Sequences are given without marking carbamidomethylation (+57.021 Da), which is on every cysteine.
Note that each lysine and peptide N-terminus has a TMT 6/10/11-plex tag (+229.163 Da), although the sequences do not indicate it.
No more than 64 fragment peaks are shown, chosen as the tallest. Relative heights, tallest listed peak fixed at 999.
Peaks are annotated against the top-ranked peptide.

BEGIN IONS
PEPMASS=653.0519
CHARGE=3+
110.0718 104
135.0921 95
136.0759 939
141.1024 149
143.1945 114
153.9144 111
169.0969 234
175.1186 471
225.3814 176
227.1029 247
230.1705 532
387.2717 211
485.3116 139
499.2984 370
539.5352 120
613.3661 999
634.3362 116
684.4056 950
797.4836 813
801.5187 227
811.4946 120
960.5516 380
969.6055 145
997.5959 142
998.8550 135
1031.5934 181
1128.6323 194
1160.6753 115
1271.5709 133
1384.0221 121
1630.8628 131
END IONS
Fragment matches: 136.08 [imm. Y], 141.10 [int PA-CO], 169.10 [int PA], 175.12 [y1+], 227.10 [int PE], 230.17 [intact tag], 387.27 [y3+], 499.30 [b8++], 613.37 [y5+], 684.41 [y6+], 797.48 [y7+], 811.49 [b6-H2O+], 960.55 [y8+], 969.61 [a8+], 997.60 [b8+], 1031.59 [y9+], 1128.63 [y10+], 1160.68 [b9+]
Candidate: RSVVGTPAYLAPEVLR
Confidence in the match: 99%
Mods: only the fixed ones | Calculated mass: 1956.1359 Da | Matched intensity: 81% | Cleavages seen: 8 of 15 | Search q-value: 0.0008 | Measured neutral mass: 1956.134 Da | Residues the ladder does not order: R1-T6, P12-E13, V14-L15

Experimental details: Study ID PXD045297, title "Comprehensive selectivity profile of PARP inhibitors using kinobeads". Species sampled: Homo sapiens. Lysate mix (HEK293, K-562, placenta, HepG2) incubated with kinobeads and inhibitor dose series (30 uM start, 5-fold dilution); TMT labelled, no offline fractionation, Orbitrap LC-MS/MS. The sample: material: lysate mix of HEK293, K-562, HepG2 cells and placenta; method: kinobeads pull-down, TMT labelled. Cleavage enzyme: trypsin.